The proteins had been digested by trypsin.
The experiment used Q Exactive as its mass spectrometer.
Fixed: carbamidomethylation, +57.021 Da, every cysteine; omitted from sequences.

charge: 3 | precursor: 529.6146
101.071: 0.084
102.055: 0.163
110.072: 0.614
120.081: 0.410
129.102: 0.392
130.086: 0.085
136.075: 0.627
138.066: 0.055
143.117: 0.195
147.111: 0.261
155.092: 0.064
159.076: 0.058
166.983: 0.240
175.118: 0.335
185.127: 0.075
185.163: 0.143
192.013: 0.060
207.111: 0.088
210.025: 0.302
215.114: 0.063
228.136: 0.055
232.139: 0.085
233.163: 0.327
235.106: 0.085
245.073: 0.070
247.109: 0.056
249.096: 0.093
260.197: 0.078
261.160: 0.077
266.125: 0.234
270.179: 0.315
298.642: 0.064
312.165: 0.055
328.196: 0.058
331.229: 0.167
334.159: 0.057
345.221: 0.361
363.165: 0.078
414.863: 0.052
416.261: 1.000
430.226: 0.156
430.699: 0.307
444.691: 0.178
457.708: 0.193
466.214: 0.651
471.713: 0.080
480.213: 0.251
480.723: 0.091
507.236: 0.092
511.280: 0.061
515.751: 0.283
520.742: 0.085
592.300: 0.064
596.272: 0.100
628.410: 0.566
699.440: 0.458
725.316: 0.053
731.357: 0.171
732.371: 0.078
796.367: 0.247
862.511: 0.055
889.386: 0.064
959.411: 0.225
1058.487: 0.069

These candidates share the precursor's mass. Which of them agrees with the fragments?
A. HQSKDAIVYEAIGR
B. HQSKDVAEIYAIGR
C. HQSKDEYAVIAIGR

C, HQSKDEYAVIAIGR. Matched b and y ions stand at 8 for A, 7 for B and 16 for C.

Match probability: 99%
What each peak is:
- 416.26: y(4)
- 136.08: imm Y
- 110.07: imm H
- 628.41: y(6)
- 699.44: y(7)
- 345.22: y(3)
- 175.12: y(1)
- 480.21: b(8)++
- 266.13: b(2)
- 959.41: b(8)
- 444.69: b(7)++
- 102.06: imm E
- 596.27: b(5)
- 249.10: b(2)-NH3
- 207.11: internal YA-CO
- 235.11: internal YA
- 232.14: y(2)
- 520.74: b(9)-H2O++
- 101.07: imm Q
- 363.17: b(6)++
- 185.13: internal IA
- 1058.49: b(9)
- 298.64: b(5)++
- 215.11: y(2)-NH3
- 328.20: y(3)-NH3
- 862.51: y(8)
- 725.32: b(6)